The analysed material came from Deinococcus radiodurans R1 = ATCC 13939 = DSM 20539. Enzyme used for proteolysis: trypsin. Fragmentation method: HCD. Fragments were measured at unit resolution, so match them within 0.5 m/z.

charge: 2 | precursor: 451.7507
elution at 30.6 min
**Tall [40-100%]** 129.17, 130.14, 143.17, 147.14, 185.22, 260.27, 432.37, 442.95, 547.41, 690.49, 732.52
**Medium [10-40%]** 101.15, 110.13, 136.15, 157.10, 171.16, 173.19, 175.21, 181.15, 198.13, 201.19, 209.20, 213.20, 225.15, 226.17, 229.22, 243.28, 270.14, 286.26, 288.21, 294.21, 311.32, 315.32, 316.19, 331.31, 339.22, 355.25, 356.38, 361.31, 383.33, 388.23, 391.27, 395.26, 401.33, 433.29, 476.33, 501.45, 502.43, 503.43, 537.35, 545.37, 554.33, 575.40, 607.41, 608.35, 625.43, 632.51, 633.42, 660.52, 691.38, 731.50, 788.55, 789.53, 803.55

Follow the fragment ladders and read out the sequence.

The neutral mass of the precursor (m/z 451.7507, 2+) is 901.487 Da.

y ions in order from the C-terminus, measured from water plus a proton (19.018):
y1 147.14: +128.12 = K/Q
y2 260.27: +113.13 = L/I
y3 331.31: +71.04 = A
y4 432.37: +101.06 = T
y5 547.41: +115.04 = D
y6 660.52: +113.11 = L/I
Subtract the last y ion from the whole peptide (MH+): 241.97 = possibly E + L/I, or K/Q + N (order not shown)

Partial sequence: {241.97}LDTAL(K/Q). L = Leu or Ile.

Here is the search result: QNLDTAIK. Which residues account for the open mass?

QN weighs 242.102, for the gap of 241.97.
Its calculated mass is 901.487 Da, and the precursor gives 901.487.

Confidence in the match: very high, 98%
Labelled peaks:
mz,ion
147.14,y1+
260.27,y2+
331.31,y3+
432.37,y4+
547.41,y5+
660.52,y6+
129.17,y1-H2O+
225.15,b2-H2O+
226.17,b2-NH3+
339.22,b3-NH3+
554.33,b5-H2O+
101.15,a1+
243.28,y2-NH3+ or b2+
442.95,precursor-H2O++
433.29,y4+ M+1